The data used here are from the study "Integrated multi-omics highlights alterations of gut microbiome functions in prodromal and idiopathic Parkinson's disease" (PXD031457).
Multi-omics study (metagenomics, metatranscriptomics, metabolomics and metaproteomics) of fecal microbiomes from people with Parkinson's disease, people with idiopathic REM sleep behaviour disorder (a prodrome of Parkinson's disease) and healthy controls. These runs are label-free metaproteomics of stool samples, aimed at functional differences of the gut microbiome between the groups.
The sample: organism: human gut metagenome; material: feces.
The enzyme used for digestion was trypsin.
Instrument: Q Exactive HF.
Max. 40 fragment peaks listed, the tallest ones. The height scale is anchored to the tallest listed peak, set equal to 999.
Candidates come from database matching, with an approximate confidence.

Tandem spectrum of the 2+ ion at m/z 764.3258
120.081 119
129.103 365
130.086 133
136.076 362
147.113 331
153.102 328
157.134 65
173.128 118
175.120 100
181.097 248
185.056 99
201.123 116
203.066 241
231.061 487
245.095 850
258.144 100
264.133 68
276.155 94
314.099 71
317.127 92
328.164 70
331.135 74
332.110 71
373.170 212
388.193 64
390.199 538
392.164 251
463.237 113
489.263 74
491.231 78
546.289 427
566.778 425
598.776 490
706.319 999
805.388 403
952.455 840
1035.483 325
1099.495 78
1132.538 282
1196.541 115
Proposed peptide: DDTPM(+15.99)FVC(+57.02)GVNEK
Probability correct: 0.99
Next best: none found
Molecular formula: C63H98N16O24S2; Calculated mass: 1526.6381 Da; Mass error: -0.7 ppm; Explained intensity: 76%
Ions assigned: [(147.113, "y1"), (276.155, "y2"), (390.199, "y3"), (489.263, "y4"), (546.289, "y5"), (706.319, "y6"), (805.388, "y7"), (952.455, "y8"), (1099.495, "y9"), (1196.541, "y10"), (598.776, "y10++"), (231.061, "b2"), (332.110, "b3"), (129.103, "y1-H2O"), (130.086, "y1-NH3"), (258.144, "y2-H2O"), (373.170, "y3-NH3"), (566.778, "y10-CH4SO++"), (314.099, "b3-H2O"), (203.066, "a2"), (245.095, "internal PM(+15.99)"), (317.127, "internal VC(+57.02)G"), (392.164, "internal PM(+15.99)F"), (491.231, "internal PM(+15.99)FV"), (120.081, "imm(F)")]